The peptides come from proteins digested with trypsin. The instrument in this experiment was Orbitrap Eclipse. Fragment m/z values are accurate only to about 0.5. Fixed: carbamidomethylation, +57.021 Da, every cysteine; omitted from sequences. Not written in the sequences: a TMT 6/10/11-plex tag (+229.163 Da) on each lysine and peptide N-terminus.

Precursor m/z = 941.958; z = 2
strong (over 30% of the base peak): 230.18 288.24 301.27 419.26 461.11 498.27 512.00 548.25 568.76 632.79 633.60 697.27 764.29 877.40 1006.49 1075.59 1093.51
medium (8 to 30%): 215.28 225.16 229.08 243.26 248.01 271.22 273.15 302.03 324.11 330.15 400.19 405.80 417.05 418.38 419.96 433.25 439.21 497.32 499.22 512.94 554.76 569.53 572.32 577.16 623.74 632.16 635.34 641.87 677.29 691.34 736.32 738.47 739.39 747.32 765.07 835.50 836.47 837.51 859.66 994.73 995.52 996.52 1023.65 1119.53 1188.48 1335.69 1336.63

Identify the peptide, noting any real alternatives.
ACSSELESLEMELR
Confidence: 99%

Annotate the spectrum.
b5 (764.29) | y2 (288.24) | y8 (1006.49) | b6 or y7 (877.40) | b1 (301.27) | b2 (461.11) | y4 or b3 (548.25) | b8-H2O (1075.59) | b8 (1093.51) | a1 (273.15) | y11 (1335.69) | a5 (736.32) | y2-NH3 (271.22) | b4 (635.34) | a2 (433.25) | y5 (677.29) | y9 (1119.53) | y3-NH3 (400.19) | y7++ (439.21) | y11 M+1 (1336.63)

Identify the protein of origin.
Gasdermin-D (Gsdmd, Q9D8T2), residues 298 to 311.

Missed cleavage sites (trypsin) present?
No missed cleavages.

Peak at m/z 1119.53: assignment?
m/z: 1119.53 | Ion: y9 | Description: the last 9 residues (LESLEMELR), charge 1+